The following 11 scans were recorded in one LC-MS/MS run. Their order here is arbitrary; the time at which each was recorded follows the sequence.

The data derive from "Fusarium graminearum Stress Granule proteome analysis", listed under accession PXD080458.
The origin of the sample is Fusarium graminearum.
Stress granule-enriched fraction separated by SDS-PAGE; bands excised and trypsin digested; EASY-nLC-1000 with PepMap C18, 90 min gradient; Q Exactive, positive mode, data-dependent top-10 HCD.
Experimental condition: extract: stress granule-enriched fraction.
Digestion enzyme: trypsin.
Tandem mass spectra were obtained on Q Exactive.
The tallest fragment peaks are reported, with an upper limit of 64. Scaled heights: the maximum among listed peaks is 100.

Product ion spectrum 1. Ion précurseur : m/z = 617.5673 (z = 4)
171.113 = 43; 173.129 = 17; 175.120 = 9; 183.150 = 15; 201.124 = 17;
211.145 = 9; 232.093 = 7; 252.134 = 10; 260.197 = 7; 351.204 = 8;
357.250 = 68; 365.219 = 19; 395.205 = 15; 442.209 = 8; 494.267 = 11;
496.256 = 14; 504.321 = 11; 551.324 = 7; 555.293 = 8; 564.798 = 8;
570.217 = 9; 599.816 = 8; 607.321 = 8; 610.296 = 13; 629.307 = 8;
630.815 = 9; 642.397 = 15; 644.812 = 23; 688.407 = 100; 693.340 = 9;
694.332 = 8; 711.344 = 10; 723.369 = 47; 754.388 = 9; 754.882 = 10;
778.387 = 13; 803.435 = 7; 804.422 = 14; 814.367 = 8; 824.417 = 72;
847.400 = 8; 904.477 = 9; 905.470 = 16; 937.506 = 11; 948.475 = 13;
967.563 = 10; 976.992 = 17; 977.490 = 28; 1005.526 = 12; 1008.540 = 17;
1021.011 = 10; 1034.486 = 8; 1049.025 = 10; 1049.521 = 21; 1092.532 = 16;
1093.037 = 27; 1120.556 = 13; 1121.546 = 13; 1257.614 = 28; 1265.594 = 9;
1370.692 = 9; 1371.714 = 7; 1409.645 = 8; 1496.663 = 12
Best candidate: AVISGSGSSTLHIHDTTDPSFPLK
Confidence: almost certain
Competing matches: -
Fragment annotation: y6 = 688.407 | y3 = 357.250 | b2 = 171.113 | y18²⁺ isotope = 977.490 | y11 = 1257.614 | y21²⁺ isotope = 1093.037 | y20²⁺ isotope = 1049.521 | y18²⁺ = 976.992 | y21²⁺ = 1092.532 | y17²⁺ = 948.475 | y10 = 1120.556 | y9 = 1005.526 | y9-H2O²⁺ = 494.267 | y4 = 504.321 | y20²⁺ = 1049.025 | y13²⁺ = 754.388 | y8 = 904.477 | y12 = 1370.692 | y11²⁺ = 629.307 | b10 = 847.400 | internal SGS = 232.093 | y7 = 803.435 | y2 = 260.197
Recorded at 40.8 min

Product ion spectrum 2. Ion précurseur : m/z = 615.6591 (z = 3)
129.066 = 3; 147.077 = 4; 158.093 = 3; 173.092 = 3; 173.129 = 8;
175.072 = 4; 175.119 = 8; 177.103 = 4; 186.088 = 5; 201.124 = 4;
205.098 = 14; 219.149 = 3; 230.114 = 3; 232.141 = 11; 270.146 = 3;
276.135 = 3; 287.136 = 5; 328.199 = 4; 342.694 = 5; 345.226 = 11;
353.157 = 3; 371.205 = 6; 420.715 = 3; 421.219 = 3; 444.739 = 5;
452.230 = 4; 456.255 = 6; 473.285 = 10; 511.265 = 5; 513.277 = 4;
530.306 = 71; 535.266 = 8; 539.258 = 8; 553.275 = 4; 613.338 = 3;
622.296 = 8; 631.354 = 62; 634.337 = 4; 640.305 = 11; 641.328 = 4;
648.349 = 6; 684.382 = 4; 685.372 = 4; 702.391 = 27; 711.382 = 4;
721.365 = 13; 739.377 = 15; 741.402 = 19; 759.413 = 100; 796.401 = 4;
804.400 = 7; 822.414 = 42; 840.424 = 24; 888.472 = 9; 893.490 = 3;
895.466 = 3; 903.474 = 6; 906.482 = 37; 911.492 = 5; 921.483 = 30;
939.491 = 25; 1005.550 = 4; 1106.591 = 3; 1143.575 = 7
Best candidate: SSLGGHTVTVFGATGQLGR
Confidence: almost certain
Competing matches: -
Fragment annotation: y8 = 759.413 | y5 = 530.306 | y6 = 631.354 | b9-H2O = 822.414 | y9 = 906.482 | b10-H2O = 921.483 | y7 = 702.391 | b10 = 939.491 | b9 = 840.424 | y8-H2O = 741.402 | b8 = 739.377 | internal FG = 205.098 | b8-H2O = 721.365 | y3 = 345.226 | b7 = 640.305 | y2 = 232.141 | y4 = 473.285 | y9-H2O = 888.472 | b6 = 539.258 | internal SL-CO = 173.129 | b7-H2O = 622.296 | y1 = 175.119 | b12 = 1143.575 | y8-H2O²⁺ = 371.205 | y4-NH3 = 456.255 | internal TGQ = 287.136 | y7-H2O²⁺ = 342.694 | internal GQ = 186.088 | a10 = 911.492 | a6 = 511.265 | y9-H2O²⁺ = 444.739 | a2 = 147.077 | y10 = 1005.550 | internal SL = 201.124 | a8 = 711.382 | b2 = 175.072 | y7-H2O = 684.382 | y3-NH3 = 328.199 | internal FG-CO = 177.103 | y5-NH3 = 513.277 | y11 = 1106.591 | internal GGHT = 353.157 | y1-NH3 = 158.093 | internal GAT = 230.114 | b9²⁺ isotope = 421.219 | internal AT = 173.092 | internal GA = 129.066 | y6-H2O = 613.338 | b3-H2O = 270.146 | b9²⁺ = 420.715 | internal FGA = 276.135
Recorded at 40.6 min

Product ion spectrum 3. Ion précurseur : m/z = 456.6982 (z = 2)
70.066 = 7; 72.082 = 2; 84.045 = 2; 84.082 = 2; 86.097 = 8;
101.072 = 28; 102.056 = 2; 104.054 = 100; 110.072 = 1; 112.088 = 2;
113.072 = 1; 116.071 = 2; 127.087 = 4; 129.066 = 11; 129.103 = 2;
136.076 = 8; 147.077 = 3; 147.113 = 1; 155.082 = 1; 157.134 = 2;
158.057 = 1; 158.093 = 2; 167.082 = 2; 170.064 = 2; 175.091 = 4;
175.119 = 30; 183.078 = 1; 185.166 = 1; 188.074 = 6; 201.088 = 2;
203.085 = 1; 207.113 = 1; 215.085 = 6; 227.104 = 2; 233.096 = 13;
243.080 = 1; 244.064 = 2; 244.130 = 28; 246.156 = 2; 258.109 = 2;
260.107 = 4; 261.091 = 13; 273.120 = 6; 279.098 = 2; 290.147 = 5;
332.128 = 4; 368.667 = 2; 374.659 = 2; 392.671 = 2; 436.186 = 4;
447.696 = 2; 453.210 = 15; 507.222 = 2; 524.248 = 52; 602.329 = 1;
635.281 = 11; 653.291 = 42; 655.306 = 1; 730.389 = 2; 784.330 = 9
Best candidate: GAMEAYDR
Confidence: almost certain
Competing matches: -
Fragment annotation: imm M = 104.054 | y4 = 524.248 | y5 = 653.291 | y1 = 175.119 | a2 = 101.072 | y3 = 453.210 | internal ME = 261.091 | internal ME-CO = 233.096 | b2 = 129.066 | y5-H2O = 635.281 | y6 = 784.330 | imm Y = 136.076 | y2-NH3 = 273.120 | y2 = 290.147 | internal AM-CO = 175.091 | b3 = 260.107 | y3-NH3 = 436.186 | internal AME = 332.128 | imm E-H2O = 84.045 | internal YD = 279.098 | y1-NH3 = 158.093 | imm E = 102.056 | y4-NH3 = 507.222 | p-H2O²⁺ = 447.696 | imm R-NH3 = 112.088 | internal EA = 201.088 | y6²⁺ = 392.671 | internal AM = 203.085 | internal ME-H2O = 243.080 | internal EA-H2O = 183.078
Recorded at 17.9 min

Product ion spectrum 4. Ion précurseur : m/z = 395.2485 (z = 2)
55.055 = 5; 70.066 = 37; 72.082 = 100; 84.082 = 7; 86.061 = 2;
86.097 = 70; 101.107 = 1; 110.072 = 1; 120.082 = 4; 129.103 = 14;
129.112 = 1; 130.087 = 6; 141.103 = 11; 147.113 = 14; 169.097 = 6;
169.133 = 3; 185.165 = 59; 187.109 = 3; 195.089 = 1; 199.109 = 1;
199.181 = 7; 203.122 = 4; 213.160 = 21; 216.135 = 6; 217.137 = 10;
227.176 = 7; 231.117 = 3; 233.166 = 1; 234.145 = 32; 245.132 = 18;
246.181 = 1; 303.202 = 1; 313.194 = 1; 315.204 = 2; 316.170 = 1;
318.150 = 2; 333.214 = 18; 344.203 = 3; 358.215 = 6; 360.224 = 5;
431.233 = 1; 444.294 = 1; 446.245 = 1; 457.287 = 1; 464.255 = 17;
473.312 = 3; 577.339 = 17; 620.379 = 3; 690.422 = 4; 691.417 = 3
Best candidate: VLIMVSK
Confidence: almost certain
Competing matches: -
Fragment annotation: imm V = 72.082 | imm L/I = 86.097 | a2 = 185.165 | y2 = 234.145 | b2 = 213.160 | internal IM = 245.132 | y3 = 333.214 | y5 = 577.339 | y4 = 464.255 | y1 = 147.113 | y1-H2O = 129.103 | internal IM-CO = 217.137 | internal LI = 227.176 | imm K-NH3 = 84.082 | internal LI-CO = 199.181 | y2-H2O = 216.135 | internal VS-H2O = 169.097 | y1-NH3 = 130.087 | internal LIM = 358.215 | y6 = 690.422 | internal MV-CO = 203.122 | internal IMV = 344.203 | internal MV = 231.117 | internal VS = 187.109 | internal MVS = 318.150 | y3-H2O = 315.204 | internal IMVS = 431.233 | y4-H2O = 446.245 | b4 = 457.287 | imm K = 101.107
Recorded at 34.2 min

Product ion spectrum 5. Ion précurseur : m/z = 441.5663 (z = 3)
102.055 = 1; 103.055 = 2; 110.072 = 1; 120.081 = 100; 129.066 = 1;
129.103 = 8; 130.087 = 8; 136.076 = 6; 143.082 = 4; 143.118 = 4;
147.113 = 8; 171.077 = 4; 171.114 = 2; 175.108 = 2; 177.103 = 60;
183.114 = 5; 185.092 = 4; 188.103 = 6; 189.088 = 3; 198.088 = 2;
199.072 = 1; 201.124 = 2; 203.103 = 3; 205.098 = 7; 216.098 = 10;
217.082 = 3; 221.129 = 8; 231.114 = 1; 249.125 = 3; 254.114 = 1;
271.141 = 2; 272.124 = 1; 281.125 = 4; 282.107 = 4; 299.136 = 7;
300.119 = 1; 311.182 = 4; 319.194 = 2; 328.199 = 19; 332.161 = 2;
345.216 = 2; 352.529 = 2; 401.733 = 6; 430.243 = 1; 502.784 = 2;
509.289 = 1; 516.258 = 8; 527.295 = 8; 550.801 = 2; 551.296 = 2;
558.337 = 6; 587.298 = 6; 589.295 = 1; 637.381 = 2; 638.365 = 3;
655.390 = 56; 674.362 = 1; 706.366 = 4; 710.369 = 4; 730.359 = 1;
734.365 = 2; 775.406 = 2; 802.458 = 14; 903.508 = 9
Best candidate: GFNTTFPGRPTK
Confidence: almost certain
Competing matches: -
Fragment annotation: imm F = 120.081 | a2 = 177.103 | y6 = 655.390 | y6²⁺ = 328.199 | y7 = 802.458 | internal NT = 216.098 | y8 = 903.508 | internal TF-CO = 221.129 | y1-NH3 = 130.087 | y1-H2O = 129.103 | y1 = 147.113 | b2 = 205.098 | y7²⁺ = 401.733 | internal NT-CO = 188.103 | y5 = 558.337 | internal TT-H2O = 185.092 | internal PGR = 311.182 | y6-NH3 = 638.365 | internal TF = 249.125 | internal TT = 203.103 | internal NT-H2O = 198.088 | y6-H2O = 637.381 | y3 = 345.216 | y6-H2O²⁺ = 319.194 | internal TT-CO = 175.108 | y10-H2O²⁺ = 550.801 | y9²⁺ = 502.784 | internal TF-H2O = 231.114
Recorded at 29.4 min

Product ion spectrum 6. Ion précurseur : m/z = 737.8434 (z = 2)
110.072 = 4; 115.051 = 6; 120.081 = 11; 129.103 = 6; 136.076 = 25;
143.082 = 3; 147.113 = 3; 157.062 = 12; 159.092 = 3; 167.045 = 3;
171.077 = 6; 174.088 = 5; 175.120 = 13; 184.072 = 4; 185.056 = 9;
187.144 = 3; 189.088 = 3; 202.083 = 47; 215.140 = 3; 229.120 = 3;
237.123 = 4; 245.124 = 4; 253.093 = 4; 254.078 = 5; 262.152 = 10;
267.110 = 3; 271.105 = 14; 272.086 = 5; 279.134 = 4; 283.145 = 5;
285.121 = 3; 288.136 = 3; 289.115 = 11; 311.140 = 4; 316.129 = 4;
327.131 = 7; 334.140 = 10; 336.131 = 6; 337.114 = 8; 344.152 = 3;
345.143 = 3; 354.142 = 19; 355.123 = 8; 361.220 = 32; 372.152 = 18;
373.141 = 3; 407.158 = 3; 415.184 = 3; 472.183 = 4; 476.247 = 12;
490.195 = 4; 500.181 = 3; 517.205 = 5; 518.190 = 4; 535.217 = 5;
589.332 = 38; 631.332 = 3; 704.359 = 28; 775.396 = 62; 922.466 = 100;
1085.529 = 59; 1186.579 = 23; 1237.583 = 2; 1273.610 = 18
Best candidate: SNSTYFADLDVSR
Confidence: almost certain
Competing matches: -
Fragment annotation: y8 = 922.466 | y7 = 775.396 | y9 = 1085.529 | b2 = 202.083 | y5 = 589.332 | y3 = 361.220 | y6 = 704.359 | imm Y = 136.076 | y10 = 1186.579 | b4-H2O = 372.152 | y11 = 1273.610 | b3-H2O = 271.105 | y1 = 175.120 | y4 = 476.247 | imm F = 120.081 | b3 = 289.115 | internal FAD = 334.140 | y2 = 262.152 | b2-NH3 = 185.056 | internal ST-H2O = 171.077 | internal YF-CO = 283.145 | b3-NH3 = 272.086 | a2 = 174.088 | b5-H2O = 535.217 | internal YF = 311.140 | b2-H2O = 184.072 | y2-NH3 = 245.124 | internal ST = 189.088 | internal ADLD = 415.184 | internal DL = 229.120
Recorded at 42.8 min

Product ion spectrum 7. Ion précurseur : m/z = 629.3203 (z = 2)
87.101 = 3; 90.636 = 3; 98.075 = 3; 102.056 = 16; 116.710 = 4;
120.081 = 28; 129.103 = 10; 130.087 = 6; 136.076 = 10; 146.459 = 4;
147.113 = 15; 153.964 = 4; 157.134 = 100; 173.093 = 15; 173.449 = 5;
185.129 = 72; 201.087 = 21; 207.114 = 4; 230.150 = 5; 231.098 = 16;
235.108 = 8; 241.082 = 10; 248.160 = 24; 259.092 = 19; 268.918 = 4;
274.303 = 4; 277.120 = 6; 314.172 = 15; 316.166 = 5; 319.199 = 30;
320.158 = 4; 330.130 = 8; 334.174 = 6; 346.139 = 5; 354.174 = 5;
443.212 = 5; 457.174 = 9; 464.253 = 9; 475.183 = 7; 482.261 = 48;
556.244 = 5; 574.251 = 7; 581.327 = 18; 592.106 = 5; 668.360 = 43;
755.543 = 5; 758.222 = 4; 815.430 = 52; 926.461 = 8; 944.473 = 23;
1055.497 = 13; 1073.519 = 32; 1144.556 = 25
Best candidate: LAEEFSVYATK
Confidence: almost certain
Competing matches: -
Fragment annotation: a2 = 157.134 | b2 = 185.129 | y7 = 815.430 | y4 = 482.261 | y6 = 668.360 | y9 = 1073.519 | y3 = 319.199 | imm F = 120.081 | y10 = 1144.556 | y2 = 248.160 | y8 = 944.473 | internal AE = 201.087 | internal EE = 259.092 | y5 = 581.327 | internal EE-CO = 231.098 | imm E = 102.056 | y1 = 147.113 | b3 = 314.172 | internal AT = 173.093 | y9-H2O = 1055.497 | internal EE-H2O = 241.082 | imm Y = 136.076 | y1-H2O = 129.103 | y4-H2O = 464.253 | internal AEE = 330.130 | internal FS = 235.108 | y8-H2O = 926.461 | internal EF = 277.120 | internal FSV = 334.174 | y1-NH3 = 130.087 | y2-H2O = 230.150 | internal FSV-H2O = 316.166 | b4 = 443.212 | internal FS-CO = 207.114
Recorded at 38.7 min

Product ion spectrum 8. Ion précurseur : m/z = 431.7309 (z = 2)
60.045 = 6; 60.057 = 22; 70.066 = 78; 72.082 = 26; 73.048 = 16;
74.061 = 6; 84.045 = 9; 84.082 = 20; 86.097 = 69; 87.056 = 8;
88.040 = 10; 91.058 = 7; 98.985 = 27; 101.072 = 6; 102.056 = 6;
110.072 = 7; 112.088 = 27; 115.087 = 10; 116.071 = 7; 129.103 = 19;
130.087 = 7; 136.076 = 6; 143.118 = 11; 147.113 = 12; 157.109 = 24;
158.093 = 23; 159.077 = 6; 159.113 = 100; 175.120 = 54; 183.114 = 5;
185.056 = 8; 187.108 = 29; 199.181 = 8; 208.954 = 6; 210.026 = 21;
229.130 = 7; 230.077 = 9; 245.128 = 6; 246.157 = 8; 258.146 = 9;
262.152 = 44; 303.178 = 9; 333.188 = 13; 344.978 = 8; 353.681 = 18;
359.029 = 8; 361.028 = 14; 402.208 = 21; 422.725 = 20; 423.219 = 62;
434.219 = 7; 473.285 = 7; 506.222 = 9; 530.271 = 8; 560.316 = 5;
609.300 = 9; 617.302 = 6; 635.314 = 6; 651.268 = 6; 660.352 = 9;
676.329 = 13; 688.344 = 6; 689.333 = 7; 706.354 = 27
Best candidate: RPFESAR
Confidence: almost certain
Competing matches: -
Fragment annotation: imm P = 70.066 | p-NH3²⁺ = 423.219 | y1 = 175.120 | imm R-NH3 = 112.088 | y6 = 706.354 | y1-H2O = 157.109 | y1-NH3 = 158.093 | p-H2O²⁺ = 422.725 | y6²⁺ = 353.681 | y3 = 333.188 | imm E-H2O = 84.045 | a6 = 660.352 | y5 = 609.300 | b4 = 530.271 | y2 = 246.157 | y6-NH3 = 689.333 | y2-NH3 = 229.130 | imm E = 102.056 | b6 = 688.344 | imm S = 60.045 | b5 = 617.302
Recorded at 12.4 min

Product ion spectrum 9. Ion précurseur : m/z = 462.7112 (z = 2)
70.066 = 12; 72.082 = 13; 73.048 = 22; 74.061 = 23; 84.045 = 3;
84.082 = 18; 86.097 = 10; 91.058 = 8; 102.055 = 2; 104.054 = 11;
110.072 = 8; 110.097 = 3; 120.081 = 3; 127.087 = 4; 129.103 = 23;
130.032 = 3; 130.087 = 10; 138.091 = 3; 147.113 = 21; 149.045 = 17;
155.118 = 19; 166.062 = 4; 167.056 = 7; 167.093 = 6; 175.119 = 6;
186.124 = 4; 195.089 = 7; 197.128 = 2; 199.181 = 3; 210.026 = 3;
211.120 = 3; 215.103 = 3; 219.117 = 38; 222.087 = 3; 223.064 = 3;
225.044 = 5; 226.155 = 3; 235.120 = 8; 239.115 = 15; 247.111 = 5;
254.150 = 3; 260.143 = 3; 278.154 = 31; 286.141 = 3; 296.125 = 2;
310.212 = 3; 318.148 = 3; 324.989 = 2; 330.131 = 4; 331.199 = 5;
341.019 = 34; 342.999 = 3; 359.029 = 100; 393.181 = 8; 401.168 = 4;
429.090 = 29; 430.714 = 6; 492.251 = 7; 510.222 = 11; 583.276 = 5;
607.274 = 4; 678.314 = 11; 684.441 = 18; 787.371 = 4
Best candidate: M[Oxidation]VADVDMK
Confidence: almost certain
Competing matches: -
Fragment annotation: a2 = 219.117 | y2 = 278.154 | y1-H2O = 129.103 | y1 = 147.113 | imm K-NH3 = 84.082 | imm V = 72.082 | y6 = 678.314 | imm M = 104.054 | y1-NH3 = 130.087 | y3 = 393.181 | y4 = 492.251 | p-CH4SO²⁺ = 430.714 | b6-CH4SO = 583.276 | b2 = 247.111 | y5 = 607.274 | internal ADVD = 401.168 | internal DVD = 330.131 | b3-CH4SO = 254.150 | b3 = 318.148 | y2-H2O = 260.143 | internal VAD = 286.141
Recorded at 20.8 min

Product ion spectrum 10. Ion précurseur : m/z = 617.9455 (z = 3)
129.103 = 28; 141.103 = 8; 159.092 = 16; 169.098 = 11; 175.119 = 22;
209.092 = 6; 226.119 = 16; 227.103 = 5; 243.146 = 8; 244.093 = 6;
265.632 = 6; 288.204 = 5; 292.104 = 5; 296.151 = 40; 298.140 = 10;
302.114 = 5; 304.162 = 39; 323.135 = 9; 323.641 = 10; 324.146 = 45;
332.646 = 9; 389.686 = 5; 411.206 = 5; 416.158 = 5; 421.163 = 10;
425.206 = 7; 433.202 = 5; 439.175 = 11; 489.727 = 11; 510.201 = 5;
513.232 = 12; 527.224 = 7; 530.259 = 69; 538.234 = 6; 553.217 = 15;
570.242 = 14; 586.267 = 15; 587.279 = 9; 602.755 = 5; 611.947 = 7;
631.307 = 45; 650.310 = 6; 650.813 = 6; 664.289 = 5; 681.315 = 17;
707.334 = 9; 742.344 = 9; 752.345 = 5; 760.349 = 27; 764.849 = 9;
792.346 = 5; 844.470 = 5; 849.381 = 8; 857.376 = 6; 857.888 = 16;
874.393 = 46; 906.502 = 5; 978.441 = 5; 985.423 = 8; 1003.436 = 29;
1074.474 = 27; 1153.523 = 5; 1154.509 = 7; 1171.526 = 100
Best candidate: HWDNKPAENETPEER
Confidence: almost certain
Competing matches: -
Fragment annotation: y10 = 1171.526 | y4 = 530.259 | y7 = 874.393 | b2 = 324.146 | y5 = 631.307 | a2 = 296.151 | y2 = 304.162 | y8 = 1003.436 | y6 = 760.349 | y9 = 1074.474 | y1 = 175.119 | b5 = 681.315 | imm W = 159.092 | y14²⁺ = 857.888 | y10²⁺ = 586.267 | b4 = 553.217 | y4-NH3 = 513.232 | b8²⁺ = 489.727 | internal PA = 169.098 | b3 = 439.175 | b3-H2O = 421.163 | internal PAE = 298.140 | b5-NH3²⁺ = 332.646 | y6-H2O = 742.344 | y12²⁺ = 707.334 | y13²⁺ = 764.849 | internal NK = 243.146 | internal PA-CO = 141.103 | y8-H2O = 985.423 | y14-NH3²⁺ = 849.381 | p-H2O³⁺ = 611.947 | b7²⁺ = 425.206 | y10-NH3 = 1154.509 | y11²⁺ isotope = 650.813 | y11²⁺ = 650.310 | y4²⁺ = 265.632 | internal PE-H2O = 209.092 | b9-NH3²⁺ = 538.234 | internal EN = 244.093 | b5-NH3 = 664.289 | internal PE = 227.103 | internal WD = 302.114 | b6²⁺ = 389.686 | y10-H2O = 1153.523 | b10-NH3²⁺ = 602.755 | b8 = 978.441 | y3 = 433.202 | internal WDN = 416.158
Recorded at 16.4 min

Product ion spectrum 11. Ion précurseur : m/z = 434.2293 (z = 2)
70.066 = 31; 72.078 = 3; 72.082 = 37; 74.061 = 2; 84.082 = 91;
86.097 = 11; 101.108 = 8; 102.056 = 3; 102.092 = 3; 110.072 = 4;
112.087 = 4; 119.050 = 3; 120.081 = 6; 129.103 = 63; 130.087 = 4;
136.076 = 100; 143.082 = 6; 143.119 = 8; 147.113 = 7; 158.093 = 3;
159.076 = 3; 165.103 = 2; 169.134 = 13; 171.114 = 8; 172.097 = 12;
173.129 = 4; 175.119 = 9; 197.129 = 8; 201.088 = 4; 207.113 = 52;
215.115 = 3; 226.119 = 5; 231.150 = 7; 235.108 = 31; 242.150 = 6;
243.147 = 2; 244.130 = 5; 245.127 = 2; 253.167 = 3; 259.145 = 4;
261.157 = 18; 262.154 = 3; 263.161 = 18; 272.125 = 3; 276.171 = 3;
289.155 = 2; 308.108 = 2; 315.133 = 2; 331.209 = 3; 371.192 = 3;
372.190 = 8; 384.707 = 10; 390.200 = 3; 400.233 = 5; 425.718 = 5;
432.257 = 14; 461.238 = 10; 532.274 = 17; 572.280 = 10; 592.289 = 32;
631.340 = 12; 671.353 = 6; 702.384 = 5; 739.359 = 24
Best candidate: KFC[Carbamidomethyl]TVGR
Confidence: almost certain
Competing matches: -
Fragment annotation: imm K-NH3 = 84.082 | imm V = 72.082 | y5 = 592.289 | y6 = 739.359 | y4 = 432.257 | y1 = 175.119 | a1 = 101.108 | imm F = 120.081 | p-NH3²⁺ = 425.718 | b2-NH3 = 259.145 | imm R-NH3 = 112.087 | y2-NH3 = 215.115 | y3 = 331.209 | y1-NH3 = 158.093 | b2 = 276.171 | imm T = 74.061
Recorded at 14.3 min